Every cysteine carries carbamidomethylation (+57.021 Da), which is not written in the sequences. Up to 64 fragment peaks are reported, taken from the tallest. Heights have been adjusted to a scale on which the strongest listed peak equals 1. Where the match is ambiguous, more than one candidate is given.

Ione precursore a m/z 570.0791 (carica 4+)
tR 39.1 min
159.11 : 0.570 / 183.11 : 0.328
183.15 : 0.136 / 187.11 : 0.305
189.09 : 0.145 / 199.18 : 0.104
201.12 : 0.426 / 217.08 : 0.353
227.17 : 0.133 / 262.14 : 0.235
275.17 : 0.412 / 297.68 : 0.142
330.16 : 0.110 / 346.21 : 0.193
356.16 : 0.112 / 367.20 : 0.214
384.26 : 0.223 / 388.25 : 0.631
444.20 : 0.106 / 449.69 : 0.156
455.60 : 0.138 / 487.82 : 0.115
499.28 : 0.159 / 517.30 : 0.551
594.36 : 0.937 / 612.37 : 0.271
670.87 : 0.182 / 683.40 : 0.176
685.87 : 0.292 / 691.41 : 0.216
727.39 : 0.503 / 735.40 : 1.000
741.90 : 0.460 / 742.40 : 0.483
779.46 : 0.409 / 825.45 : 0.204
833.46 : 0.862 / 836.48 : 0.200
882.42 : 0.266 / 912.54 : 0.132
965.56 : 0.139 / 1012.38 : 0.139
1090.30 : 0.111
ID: EVGVKVPVVVRLEGNNAELGAK, 90%
Theoretical neutral mass: 2276.2852 Da | Explained intensity: 55% | Cleavages seen: 6 of 21 | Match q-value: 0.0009 | Order not fixed by the main ion series: E1-V6, P7-V8, V10-A17, G20-K22
Annotation:
201.12 a2
275.17 y3
297.68 b6-H2O++
346.21 b7-H2O++
367.20 b4-H2O
384.26 internal VGVK
388.25 y4
499.28 y5-H2O
517.30 y5
594.36 b6-H2O
612.37 b6
685.87 y13++
691.41 b7-H2O
735.40 y14++
779.46 b15-H2O++
833.46 y16++
836.48 b16-H2O++

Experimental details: Proteolysis was carried out with trypsin. These are HCD spectra acquired on Orbitrap Fusion Lumos.